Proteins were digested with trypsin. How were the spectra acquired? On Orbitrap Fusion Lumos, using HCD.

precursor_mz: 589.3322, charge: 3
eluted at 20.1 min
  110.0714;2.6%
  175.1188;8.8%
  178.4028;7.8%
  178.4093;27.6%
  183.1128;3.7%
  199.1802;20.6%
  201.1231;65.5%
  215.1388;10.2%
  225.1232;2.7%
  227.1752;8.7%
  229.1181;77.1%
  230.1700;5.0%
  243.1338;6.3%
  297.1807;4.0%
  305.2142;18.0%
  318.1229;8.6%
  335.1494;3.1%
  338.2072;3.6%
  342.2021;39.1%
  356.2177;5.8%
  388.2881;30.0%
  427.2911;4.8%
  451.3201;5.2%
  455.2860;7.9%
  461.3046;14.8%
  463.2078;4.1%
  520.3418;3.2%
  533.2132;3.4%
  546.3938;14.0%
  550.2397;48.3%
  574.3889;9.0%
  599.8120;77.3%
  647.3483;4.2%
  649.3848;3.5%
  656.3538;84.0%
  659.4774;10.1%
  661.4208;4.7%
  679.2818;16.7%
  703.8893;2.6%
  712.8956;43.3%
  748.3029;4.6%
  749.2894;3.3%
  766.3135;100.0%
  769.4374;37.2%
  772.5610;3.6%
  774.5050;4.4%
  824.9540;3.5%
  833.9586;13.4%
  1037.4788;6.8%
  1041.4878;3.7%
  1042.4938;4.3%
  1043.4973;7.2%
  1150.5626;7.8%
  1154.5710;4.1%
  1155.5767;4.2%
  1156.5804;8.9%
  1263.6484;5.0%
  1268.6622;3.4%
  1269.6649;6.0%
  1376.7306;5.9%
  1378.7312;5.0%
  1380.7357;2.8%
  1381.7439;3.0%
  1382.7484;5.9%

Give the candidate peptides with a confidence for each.
#1 VELLLK[TMTpro]SESQC[Carbamidomethyl]R (prob. 0.99)

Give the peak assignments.
  175.1188 y1
  199.1802 internal LL-CO
  201.1231 a2
  215.1388 internal EL-CO
  225.1232 internal EL-H2O
  227.1752 internal LL
  229.1181 b2
  243.1338 internal EL
  305.2142 intact tag
  318.1229 y2-NH3
  335.1494 y2
  338.2072 internal ELL-H2O
  342.2021 b3
  356.2177 internal ELL
  427.2911 a4
  455.2860 b4
  463.2078 y3
  520.3418 internal K[TMTpro]S
  533.2132 y4-NH3
  546.3938 internal LK[TMTpro]
  550.2397 y4
  599.8120 y7++
  647.3483 y8-H2O++
  649.3848 internal K[TMTpro]SE
  656.3538 y8++
  659.4774 internal LLK[TMTpro]
  679.2818 y5
  703.8893 y9-H2O++
  712.8956 y9++
  748.3029 y6-H2O
  749.2894 y6-NH3
  766.3135 y6
  769.4374 y10++
  772.5610 internal LLLK[TMTpro]
  824.9540 y11-H2O++
  833.9586 y11++